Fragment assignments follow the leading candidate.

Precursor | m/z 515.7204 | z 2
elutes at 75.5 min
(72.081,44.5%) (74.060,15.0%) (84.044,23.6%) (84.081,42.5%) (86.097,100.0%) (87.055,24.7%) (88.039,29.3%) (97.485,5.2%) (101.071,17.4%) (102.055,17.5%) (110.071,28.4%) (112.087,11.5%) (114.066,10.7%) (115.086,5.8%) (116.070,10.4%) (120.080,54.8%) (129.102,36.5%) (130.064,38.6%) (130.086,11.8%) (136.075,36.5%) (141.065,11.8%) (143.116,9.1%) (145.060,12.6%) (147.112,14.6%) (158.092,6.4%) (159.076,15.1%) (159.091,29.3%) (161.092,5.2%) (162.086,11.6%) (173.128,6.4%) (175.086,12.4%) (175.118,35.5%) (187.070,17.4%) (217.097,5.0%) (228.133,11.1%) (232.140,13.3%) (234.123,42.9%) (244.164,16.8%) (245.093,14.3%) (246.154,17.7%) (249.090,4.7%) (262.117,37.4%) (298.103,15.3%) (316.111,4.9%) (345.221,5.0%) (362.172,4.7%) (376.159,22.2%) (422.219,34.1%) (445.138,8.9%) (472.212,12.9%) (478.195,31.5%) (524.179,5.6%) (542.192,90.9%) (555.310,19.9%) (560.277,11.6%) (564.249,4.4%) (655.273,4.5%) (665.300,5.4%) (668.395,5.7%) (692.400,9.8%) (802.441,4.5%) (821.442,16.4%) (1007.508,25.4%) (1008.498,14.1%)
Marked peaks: 147.112 (y1 +K), 298.103 (y2 +C(triox)), 445.138 (y3 +M(ox)), 542.192 (y4 +P), 655.273 (y5 +L), 262.117 (b2 +NF), 376.159 (b3 +N), 129.102 (y1-H2O), 130.086 (y1-NH3), 478.195 (y4-CH4SO), 524.179 (y4-H2O), 245.093 (b2-NH3), 472.212 (b4-NH3), 87.055 (a1), 234.123 (a2), 84.081 (imm K-NH3), 86.097 (imm L/I), 120.080 (imm F)
Assignment: NFNLPM(ox)C(triox)K
Confidence: fairly high, 90%
Next best: -
Elemental formula: C42H67N11O15S2 | Calculated mass: 1029.4260 Da | Explained intensity: 45% | Backbone bonds with an ion: 6 of 7 | Organism: Mus musculus | Measured neutral mass: 1029.426 Da

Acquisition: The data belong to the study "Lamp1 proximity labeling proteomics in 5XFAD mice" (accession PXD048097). The sample was prepared from Mus musculus. Proximity-labeled proteins enriched, separated by gel; gel slices reduced (DTT), alkylated (iodoacetamide), trypsin-digested in-gel, peptides extracted with 80% ACN/0.1% TFA; LC-MS/MS on Q Exactive. Proteins were subjected to digestion with trypsin. Fragmentation: HCD; instrument: Q Exactive.